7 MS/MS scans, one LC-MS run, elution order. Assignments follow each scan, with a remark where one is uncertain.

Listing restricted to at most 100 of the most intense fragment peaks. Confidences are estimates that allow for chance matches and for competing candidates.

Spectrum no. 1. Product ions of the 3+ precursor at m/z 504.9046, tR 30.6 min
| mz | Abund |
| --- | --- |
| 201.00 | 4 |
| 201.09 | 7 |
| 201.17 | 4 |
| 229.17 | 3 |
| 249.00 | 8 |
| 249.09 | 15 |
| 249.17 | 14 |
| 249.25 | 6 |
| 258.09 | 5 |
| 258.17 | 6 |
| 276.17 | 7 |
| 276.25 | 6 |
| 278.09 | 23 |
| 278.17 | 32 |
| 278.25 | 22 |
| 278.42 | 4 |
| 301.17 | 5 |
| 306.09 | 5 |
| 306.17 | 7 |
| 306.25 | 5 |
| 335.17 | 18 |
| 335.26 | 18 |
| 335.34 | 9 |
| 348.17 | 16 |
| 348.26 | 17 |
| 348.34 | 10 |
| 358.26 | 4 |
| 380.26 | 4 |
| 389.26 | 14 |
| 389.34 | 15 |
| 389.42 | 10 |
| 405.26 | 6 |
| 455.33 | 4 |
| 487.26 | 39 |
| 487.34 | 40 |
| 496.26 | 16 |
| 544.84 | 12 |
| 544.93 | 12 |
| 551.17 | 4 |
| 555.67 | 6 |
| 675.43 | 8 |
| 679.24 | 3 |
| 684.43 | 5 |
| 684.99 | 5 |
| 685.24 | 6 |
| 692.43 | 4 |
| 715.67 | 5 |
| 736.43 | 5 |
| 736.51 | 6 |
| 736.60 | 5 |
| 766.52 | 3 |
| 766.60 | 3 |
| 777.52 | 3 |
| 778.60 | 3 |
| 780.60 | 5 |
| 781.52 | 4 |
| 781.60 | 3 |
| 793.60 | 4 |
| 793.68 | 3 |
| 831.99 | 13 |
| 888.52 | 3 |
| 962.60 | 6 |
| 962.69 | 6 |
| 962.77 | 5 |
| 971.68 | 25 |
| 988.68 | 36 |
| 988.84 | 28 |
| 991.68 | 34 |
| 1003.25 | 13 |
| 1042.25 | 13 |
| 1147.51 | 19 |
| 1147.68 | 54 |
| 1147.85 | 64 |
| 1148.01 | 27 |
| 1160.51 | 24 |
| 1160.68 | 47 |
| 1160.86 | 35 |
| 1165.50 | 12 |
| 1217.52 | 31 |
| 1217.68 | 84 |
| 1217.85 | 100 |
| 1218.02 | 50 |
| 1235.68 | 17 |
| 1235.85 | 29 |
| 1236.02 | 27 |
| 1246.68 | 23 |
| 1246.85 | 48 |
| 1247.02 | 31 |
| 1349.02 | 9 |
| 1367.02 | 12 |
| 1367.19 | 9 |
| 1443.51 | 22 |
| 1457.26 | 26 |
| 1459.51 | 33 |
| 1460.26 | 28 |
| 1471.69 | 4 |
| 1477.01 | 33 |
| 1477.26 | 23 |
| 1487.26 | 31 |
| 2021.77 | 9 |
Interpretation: EH[Carbamidomethyl]VKPEEAEEMK
Certainty: very weak, 25%
Other candidates: EHVK[Carbamidomethyl]PEEAEEMK, very weak, 10%
Observed mass: 1511.692 Da
Labelled peaks, assuming the first: y2 = 278.17, b2-H2O = 306.25, b6++ or y3-H2O = 389.26, b9-H2O++ = 544.93, y11++ = 692.43, y6 = 736.51, b6 = 777.52, y8 = 962.69, b10 = 1235.85, b11 or y11-NH3 = 1367.02

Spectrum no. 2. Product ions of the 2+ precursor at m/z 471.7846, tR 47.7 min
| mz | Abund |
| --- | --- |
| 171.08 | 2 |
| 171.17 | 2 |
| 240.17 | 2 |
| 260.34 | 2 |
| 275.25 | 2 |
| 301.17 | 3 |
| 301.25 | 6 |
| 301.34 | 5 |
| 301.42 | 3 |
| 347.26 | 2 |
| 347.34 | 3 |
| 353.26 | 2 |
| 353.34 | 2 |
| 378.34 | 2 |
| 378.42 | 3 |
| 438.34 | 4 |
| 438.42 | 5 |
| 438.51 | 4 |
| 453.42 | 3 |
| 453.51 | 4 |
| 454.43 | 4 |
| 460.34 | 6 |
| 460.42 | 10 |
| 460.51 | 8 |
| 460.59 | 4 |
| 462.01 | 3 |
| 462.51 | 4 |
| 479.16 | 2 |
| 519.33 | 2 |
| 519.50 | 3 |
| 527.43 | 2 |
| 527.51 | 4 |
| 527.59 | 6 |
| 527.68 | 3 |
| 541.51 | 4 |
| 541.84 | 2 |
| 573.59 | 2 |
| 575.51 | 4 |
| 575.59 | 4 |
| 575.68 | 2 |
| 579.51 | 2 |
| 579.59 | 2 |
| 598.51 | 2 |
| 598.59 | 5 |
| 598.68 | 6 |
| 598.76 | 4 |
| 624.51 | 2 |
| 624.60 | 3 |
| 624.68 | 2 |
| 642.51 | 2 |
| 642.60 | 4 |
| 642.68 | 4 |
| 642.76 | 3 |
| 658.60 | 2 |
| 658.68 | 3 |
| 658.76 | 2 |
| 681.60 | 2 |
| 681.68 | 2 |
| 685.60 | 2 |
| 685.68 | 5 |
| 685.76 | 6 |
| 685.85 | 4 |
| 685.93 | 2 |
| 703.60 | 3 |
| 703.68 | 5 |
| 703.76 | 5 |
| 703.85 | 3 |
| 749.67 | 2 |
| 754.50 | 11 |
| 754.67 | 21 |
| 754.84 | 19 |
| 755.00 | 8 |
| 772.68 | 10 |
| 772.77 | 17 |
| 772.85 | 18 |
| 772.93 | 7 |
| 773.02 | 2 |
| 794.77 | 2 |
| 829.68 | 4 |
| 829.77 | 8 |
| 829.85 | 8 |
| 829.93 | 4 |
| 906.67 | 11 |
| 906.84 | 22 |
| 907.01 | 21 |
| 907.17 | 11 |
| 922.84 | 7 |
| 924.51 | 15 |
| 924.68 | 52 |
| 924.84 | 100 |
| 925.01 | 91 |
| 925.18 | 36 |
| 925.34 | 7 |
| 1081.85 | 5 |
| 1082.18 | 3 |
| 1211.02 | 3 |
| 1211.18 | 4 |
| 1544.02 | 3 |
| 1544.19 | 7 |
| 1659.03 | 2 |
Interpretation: LGSSAILGPK
Certainty: moderate, 65%
Observed mass: 941.555 Da
Labelled peaks: y3 = 301.34, y5 = 527.59, y6 = 598.68, b7-H2O = 624.60, b7 = 642.68, b8-H2O = 681.68, y7 = 685.76, y8-H2O = 754.67, y8 = 772.85, y9 = 829.85

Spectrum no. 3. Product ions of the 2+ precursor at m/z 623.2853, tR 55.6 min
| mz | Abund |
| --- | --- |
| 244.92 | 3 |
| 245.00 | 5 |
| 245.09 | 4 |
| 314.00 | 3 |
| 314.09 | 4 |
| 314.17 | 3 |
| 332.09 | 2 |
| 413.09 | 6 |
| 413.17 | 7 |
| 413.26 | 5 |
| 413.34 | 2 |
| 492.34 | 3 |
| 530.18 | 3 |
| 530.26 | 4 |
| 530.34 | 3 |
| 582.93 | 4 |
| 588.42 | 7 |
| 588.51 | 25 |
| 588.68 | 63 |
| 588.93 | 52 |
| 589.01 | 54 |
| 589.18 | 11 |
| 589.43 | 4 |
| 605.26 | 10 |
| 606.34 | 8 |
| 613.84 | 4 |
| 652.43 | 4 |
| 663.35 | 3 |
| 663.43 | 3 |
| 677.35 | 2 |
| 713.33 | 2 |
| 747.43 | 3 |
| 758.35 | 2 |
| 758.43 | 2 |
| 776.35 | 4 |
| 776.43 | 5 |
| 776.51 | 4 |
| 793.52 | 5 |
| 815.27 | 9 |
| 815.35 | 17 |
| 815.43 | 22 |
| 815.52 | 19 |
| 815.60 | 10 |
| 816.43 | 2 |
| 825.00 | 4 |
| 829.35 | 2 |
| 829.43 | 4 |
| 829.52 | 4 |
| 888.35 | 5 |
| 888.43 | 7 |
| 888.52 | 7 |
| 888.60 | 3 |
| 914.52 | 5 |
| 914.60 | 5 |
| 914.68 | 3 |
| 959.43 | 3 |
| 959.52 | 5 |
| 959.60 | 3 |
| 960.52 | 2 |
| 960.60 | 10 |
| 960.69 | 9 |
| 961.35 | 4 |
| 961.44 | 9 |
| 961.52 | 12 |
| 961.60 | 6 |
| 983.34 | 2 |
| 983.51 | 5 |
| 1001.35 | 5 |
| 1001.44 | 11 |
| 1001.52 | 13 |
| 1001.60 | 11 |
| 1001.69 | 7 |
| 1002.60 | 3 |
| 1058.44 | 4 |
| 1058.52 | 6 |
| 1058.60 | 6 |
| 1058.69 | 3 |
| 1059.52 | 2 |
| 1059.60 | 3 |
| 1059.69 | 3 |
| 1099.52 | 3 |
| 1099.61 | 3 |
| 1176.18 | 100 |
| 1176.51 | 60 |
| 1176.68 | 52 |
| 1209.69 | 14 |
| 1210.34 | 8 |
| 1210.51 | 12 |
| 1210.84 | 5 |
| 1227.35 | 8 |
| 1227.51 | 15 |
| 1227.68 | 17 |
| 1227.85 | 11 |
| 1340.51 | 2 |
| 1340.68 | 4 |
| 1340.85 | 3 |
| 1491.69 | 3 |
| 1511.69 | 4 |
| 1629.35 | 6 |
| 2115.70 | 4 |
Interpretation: DESVYNDYIK
Certainty: moderate, 70%
Observed mass: 1244.556 Da
Labelled peaks: b2 = 245.00, b3-H2O = 314.09, b3 = 332.09, b4-H2O = 413.17, y5 = 652.43, y6 = 815.43, y7 = 914.52, y8-H2O = 983.51, y8 = 1001.52, b9 = 1099.61

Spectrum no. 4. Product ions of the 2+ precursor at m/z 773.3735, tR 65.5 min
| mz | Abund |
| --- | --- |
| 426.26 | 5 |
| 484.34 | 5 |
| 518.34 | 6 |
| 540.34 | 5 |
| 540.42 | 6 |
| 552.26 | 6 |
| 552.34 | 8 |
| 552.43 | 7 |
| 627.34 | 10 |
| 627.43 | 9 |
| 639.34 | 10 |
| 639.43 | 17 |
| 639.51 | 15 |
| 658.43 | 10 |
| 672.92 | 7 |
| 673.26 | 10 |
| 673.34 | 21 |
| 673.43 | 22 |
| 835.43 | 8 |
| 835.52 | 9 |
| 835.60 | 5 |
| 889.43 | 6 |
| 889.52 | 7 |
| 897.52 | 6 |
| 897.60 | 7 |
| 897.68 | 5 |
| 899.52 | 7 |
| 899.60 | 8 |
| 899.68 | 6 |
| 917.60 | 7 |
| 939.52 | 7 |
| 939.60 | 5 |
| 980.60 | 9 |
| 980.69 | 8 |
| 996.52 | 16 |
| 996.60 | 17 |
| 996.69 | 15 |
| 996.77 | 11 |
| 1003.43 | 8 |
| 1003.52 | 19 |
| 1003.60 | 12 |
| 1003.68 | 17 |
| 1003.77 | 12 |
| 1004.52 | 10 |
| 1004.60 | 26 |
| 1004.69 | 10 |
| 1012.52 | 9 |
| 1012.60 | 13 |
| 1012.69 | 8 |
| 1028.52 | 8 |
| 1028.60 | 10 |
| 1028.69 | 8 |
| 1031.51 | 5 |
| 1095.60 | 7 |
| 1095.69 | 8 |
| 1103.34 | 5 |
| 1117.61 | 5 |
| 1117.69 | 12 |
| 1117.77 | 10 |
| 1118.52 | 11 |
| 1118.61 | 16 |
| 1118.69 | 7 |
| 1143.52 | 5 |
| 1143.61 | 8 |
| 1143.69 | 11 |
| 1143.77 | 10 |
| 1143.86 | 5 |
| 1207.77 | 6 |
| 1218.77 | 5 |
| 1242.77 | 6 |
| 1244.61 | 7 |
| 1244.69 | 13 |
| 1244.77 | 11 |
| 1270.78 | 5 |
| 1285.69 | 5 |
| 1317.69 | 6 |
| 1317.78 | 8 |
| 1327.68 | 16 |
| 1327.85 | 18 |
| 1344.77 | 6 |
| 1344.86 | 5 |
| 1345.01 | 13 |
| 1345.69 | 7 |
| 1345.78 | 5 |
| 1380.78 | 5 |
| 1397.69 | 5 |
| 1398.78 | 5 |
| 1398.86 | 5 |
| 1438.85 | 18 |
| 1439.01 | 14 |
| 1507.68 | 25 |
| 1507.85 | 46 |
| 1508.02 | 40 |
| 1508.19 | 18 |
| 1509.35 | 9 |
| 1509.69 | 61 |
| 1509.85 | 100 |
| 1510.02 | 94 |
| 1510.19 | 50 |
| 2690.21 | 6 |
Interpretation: SLTTDEM[Oxidation]ISYLEK
Certainty: strong, 85%
Mods: oxidation on M7
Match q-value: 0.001
Observed mass: 1544.732 Da
Labelled peaks: b5 = 518.34, y4 = 552.34, y5 = 639.43, y11++ = 673.43, b8-H2O = 889.52, y7 = 899.60, y8 = 1028.60, y9 = 1143.69, a11 = 1242.77, y10 = 1244.69, b11 = 1270.78, y11-H2O = 1327.85, y11 = 1345.69

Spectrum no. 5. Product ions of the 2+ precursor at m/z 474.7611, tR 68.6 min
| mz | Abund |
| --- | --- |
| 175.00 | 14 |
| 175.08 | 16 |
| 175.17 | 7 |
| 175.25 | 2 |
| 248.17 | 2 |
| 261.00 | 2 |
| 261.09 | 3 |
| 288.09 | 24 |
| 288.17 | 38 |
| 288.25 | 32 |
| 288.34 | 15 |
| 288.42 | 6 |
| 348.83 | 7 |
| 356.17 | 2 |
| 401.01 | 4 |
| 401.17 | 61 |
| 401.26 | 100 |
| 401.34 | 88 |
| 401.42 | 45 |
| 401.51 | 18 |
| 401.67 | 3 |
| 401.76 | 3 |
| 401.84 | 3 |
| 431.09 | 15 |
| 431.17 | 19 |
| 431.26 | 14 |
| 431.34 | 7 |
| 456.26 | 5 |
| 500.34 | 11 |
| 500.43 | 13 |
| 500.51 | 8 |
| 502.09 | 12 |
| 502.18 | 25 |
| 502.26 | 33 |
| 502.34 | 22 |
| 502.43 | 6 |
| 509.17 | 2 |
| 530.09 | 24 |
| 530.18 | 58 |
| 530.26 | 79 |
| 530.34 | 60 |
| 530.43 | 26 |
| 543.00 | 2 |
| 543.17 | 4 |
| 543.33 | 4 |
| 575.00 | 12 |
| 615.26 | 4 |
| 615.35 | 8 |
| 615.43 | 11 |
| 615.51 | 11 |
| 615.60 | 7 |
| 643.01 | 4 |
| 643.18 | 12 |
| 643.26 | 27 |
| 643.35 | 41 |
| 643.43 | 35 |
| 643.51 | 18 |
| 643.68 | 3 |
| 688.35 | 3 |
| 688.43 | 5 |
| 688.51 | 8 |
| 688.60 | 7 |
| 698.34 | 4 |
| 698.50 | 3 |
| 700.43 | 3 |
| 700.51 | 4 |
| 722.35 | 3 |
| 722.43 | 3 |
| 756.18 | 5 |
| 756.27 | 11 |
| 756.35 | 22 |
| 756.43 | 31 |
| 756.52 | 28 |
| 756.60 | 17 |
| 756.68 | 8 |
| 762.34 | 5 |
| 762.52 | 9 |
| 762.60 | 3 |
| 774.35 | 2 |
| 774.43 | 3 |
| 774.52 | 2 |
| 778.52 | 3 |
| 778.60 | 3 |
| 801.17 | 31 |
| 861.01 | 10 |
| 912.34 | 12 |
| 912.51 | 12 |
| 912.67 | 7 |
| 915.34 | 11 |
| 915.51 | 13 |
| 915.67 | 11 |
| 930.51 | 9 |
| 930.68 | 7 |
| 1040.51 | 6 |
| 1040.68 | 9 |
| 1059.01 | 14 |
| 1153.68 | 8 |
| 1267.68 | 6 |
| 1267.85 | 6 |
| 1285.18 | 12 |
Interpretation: EGFDVIIR
Certainty: very strong, 99%
Mods: none
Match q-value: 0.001
Observed mass: 947.508 Da
Labelled peaks: y1 = 175.08, y2 = 288.17, y3 = 401.26, b4-H2O = 431.17, y4 = 500.43, b5-H2O = 530.26, y5 = 615.51, b6-H2O = 643.35, b7-H2O = 756.43, y6 = 762.52, b7 = 774.43

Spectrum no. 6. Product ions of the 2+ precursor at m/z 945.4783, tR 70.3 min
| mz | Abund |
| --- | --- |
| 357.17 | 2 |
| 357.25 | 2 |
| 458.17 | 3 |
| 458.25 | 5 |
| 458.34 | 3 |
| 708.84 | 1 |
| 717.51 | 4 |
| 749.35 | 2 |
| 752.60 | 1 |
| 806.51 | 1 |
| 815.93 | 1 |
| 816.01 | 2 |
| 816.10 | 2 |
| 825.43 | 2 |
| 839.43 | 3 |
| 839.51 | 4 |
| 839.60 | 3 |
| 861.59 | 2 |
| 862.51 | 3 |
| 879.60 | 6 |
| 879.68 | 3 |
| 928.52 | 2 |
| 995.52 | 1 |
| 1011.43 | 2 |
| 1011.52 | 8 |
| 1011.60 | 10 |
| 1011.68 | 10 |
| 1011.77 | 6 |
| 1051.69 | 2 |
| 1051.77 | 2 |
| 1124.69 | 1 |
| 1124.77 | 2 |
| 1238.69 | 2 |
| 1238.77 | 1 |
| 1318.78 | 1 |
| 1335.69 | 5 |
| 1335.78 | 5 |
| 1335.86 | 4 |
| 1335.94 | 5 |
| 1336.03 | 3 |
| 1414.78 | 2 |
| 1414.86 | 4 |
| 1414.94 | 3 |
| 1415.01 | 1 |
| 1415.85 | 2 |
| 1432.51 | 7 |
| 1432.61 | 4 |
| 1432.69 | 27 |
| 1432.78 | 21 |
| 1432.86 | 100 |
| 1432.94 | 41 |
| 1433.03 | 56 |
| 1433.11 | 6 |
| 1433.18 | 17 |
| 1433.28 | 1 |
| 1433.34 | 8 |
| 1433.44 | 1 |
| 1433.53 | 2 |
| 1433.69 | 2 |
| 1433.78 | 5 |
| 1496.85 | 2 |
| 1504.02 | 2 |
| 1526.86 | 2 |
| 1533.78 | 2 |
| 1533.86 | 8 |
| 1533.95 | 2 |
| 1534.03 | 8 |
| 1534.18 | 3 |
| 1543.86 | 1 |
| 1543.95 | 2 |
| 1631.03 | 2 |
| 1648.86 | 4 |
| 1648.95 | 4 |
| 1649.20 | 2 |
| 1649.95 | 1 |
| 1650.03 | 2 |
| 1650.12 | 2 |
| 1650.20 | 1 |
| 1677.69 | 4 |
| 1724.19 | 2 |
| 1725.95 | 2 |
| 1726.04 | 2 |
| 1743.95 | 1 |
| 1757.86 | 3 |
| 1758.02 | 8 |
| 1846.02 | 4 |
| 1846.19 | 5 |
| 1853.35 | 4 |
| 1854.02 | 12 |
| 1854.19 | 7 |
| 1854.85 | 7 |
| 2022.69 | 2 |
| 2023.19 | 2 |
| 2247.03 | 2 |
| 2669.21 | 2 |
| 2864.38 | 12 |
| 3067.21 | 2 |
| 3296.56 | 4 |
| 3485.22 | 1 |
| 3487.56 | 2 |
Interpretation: LQDTPPNIATSEYLAEK
Certainty: strong, 90%
Mods: none
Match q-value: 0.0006
Observed mass: 1888.942 Da
Labelled peaks: b4 = 458.25, y6 = 752.60, y15-H2O++ = 816.01, y7 = 839.51, b8-H2O = 861.59, b8-NH3 = 862.51, b8 = 879.60, y9 = 1011.60, b10 = 1051.69, y10 = 1124.77, y12 = 1335.78, y13-H2O = 1414.86, y13 = 1432.86, y14 = 1534.03, b14 = 1543.95, y15 = 1648.86, b16-H2O = 1725.95, b16 = 1743.95

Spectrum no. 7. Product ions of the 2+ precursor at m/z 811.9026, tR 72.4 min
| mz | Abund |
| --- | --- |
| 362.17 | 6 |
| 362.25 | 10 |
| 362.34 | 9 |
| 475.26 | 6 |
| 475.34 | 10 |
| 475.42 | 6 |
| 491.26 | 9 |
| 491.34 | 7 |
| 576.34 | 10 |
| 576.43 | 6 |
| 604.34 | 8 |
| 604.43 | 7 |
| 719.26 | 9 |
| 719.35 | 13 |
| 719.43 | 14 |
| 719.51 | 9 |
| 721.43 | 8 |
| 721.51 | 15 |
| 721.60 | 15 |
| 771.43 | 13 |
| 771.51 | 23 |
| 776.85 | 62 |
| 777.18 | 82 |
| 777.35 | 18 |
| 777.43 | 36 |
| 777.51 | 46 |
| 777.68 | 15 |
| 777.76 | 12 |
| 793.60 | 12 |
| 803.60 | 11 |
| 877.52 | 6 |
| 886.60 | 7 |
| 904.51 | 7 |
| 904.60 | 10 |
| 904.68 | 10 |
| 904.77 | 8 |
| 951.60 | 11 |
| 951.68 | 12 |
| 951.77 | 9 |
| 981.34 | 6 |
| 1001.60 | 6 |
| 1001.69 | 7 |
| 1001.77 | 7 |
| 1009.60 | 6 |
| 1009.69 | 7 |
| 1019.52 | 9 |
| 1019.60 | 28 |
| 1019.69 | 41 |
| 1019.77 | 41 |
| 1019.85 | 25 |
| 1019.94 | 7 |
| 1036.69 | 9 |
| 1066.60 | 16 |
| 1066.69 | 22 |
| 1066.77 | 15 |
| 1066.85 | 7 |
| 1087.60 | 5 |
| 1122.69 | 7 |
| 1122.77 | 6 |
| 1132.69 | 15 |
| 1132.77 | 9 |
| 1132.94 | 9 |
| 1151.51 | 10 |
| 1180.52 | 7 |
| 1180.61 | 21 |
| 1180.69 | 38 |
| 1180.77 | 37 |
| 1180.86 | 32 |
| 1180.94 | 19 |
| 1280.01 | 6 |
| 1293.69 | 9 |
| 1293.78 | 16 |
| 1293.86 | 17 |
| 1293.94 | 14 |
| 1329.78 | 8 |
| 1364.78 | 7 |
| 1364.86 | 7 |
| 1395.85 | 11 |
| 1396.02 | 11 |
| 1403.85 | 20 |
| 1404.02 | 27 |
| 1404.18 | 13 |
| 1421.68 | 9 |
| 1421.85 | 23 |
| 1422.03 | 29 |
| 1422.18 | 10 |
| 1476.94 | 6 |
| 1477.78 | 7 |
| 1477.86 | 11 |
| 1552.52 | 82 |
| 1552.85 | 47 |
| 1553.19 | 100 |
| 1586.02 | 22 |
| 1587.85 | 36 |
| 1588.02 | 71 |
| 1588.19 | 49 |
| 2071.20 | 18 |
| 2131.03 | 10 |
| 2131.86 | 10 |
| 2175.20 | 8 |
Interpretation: IDDM[Oxidation]IDTGGTIISGAK
Certainty: moderate, 65%
Observed mass: 1621.791 Da
Labelled peaks: y4 = 362.25, y5 = 475.34, b4 = 491.26, a5 = 576.34, b5 = 604.34, b6 = 719.43, y9 = 803.60, b8 = 877.52, y10-H2O = 886.60, y10 = 904.68, y11-H2O = 1001.69, y11 = 1019.69, y12 = 1132.69, y13 = 1280.01, b15 = 1476.94

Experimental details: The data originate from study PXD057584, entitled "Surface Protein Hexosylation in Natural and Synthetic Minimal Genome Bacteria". Organisms in this study: Mycoplasmoides genitalium G37 and Mycoplasma mycoides subsp. capri str. GM12. The study tests whether the surface protein hexosylation system, which uses hexoses cleaved from exogenous oligosaccharides, is conserved in minimal-genome mycoplasmas, including the synthetic minimal bacterium JCVI-Syn3A. Membrane-enriched proteins were digested and analysed by LC-MS/MS to find hexosylated peptides and sites. Proteolysis: trypsin. The data come from LTQ Orbitrap Velos Pro. Fragment m/z values are accurate only to about 0.5.